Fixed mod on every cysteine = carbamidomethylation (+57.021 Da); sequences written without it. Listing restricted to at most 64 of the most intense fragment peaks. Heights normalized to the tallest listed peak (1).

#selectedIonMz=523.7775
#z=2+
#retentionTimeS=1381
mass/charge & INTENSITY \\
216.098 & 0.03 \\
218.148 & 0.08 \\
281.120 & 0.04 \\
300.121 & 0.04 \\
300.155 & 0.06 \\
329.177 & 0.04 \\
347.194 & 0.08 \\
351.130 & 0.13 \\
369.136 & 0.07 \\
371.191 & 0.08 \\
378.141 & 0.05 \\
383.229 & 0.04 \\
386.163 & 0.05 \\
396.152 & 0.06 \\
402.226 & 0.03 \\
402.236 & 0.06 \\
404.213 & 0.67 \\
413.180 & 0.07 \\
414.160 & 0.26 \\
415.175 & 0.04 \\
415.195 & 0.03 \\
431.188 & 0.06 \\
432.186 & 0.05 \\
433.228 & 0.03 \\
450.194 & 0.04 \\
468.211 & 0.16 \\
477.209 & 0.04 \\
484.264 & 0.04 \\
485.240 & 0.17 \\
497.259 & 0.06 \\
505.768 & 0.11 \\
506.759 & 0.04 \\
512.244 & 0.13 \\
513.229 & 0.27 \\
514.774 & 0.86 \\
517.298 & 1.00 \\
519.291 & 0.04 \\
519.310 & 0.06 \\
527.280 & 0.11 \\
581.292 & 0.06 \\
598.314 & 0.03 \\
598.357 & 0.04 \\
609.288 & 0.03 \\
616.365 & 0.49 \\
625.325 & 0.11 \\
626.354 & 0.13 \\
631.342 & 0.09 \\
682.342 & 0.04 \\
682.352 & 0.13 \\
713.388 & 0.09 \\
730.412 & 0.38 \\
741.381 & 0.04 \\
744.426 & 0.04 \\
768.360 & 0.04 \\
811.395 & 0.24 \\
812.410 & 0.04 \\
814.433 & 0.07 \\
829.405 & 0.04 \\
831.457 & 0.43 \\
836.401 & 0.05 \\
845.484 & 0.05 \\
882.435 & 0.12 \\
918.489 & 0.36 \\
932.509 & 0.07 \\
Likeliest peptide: QSTNVLGEAK - high, 99%
Calculated monoisotopic mass: 1045.5404 Da
Error: +0.1 ppm
Matched intensity: 73%
Cleavages seen: 8 of 9
Source protein: Immunoglobulin G-binding protein A (spa, P38507)
Protein positions: 135-144
Measured neutral mass: 1045.540 Da
Termini: one end was not made by the enzyme
Residues the ladder does not order: A9-K10
Peak labels: y5 at 517.298; parent-H2O 2+ at 514.774; y4 at 404.213; y6 at 616.365; y8 at 831.457; y7 at 730.412; y9 at 918.489; b5-NH3 at 513.229; b4-NH3 at 414.160; b8-H2O at 811.395; b5-H2O at 512.244; b7-H2O at 682.352; b9-H2O at 882.435; b6-H2O at 625.325; y7-NH3 at 713.388; internal LGEA at 371.191; y2 at 218.148; y3 at 347.194; y8-NH3 at 814.433; b4-H2O at 413.180; internal LGE at 300.155; b4 at 431.188; b8 at 829.405; y6-H2O at 598.357; b3-NH3 at 300.121; b2 at 216.098

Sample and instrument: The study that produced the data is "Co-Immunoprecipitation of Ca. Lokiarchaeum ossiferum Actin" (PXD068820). The sample under study is from Candidatus Lokiarchaeum ossiferum. Sample details: material: formaldehyde-crosslinked cell lysate; treatment: IgG beads (control); extract: immunoprecipitation, on-bead digest. The proteins underwent trypsin digestion. Instrument of acquisition: timsTOF HT.